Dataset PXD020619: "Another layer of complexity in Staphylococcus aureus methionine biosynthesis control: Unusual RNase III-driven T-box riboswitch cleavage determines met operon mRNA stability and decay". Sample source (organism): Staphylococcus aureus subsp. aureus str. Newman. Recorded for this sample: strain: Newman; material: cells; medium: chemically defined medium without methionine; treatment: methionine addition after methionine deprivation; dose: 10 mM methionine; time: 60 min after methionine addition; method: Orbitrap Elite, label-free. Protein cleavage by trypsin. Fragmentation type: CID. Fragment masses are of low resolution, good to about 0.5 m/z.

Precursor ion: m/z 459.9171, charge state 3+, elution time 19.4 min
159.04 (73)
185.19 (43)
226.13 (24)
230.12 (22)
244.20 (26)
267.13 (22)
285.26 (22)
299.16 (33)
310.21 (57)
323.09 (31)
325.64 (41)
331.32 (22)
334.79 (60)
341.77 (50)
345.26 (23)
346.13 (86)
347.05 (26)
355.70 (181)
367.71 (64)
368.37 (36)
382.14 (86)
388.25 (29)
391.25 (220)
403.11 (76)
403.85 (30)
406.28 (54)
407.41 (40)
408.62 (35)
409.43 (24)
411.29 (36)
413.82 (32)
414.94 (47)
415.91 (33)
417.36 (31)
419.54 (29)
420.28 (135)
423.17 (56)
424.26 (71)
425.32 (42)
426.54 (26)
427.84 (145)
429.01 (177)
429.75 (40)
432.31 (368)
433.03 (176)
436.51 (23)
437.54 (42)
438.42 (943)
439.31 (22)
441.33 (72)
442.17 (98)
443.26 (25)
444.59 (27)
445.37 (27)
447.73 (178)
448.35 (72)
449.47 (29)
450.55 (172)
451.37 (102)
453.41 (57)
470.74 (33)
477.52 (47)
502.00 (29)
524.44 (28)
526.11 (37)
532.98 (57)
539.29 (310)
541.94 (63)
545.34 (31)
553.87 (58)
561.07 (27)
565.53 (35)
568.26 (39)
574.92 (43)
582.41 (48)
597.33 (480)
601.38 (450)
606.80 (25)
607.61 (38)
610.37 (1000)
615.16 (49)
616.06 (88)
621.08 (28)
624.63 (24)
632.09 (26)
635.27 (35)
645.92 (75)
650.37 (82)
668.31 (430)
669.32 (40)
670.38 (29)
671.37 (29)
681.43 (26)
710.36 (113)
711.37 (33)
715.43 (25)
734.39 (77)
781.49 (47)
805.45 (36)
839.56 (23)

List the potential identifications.
SAAKPAALETQYK
Match probability: 99%

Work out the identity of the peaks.
610.37 (y11++), 438.42 (y3+), 597.33 (b7+), 601.38 (y11-H2O++), 668.31 (y5+), 539.29 (y4+), 391.25 (y6++), 355.70 (b8++), 420.28 (b9++ or y3-H2O+), 710.36 (b8+), 382.14 (y6-H2O++), 650.37 (y5-H2O+), 159.04 (b2+), 310.21 (y2+), 781.49 (y6+), 669.32 (y5+ 13C), 711.37 (b8+ 13C), 230.12 (b3+), 439.31 (y3+ 13C)

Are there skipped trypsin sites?
Zero.

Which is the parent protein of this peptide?
Bifunctional autolysin (atl, P0C5Z8), residues 167 to 179; number of other genes with the same peptide: 17.

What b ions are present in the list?
b2, b3, b7 and b8.